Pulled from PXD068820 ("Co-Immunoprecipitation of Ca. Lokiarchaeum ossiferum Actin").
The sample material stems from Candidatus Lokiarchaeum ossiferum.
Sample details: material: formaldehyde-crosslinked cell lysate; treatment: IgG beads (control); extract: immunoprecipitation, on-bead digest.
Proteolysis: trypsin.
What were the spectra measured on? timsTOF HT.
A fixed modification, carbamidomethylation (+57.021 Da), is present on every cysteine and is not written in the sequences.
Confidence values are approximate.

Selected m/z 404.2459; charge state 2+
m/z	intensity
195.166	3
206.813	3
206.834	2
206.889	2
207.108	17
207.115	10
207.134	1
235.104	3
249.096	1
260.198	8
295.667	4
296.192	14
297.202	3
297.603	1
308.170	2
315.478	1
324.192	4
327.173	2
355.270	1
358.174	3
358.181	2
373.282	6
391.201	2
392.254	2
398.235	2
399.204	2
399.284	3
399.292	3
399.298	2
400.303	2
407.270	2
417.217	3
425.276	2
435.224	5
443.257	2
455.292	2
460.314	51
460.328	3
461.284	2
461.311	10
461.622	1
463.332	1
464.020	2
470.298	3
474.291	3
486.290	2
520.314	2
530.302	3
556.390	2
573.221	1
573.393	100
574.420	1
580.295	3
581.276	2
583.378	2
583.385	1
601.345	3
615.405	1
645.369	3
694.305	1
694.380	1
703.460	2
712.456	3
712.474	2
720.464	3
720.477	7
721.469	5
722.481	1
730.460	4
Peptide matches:
1) SFISILK (good)
Mods: none; Error: -16.0 ppm; Intensity explained: 54%; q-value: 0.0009; Measured neutral mass: 806.477 Da
Identified fragments:
ion	m/z
y2	260.198
y3	373.282
y4	460.314
y5	573.393
y6	720.464
b2	235.104
b4	435.224
y3-H2O	355.270
b4-H2O	417.217
b5-H2O	530.302
a2	207.115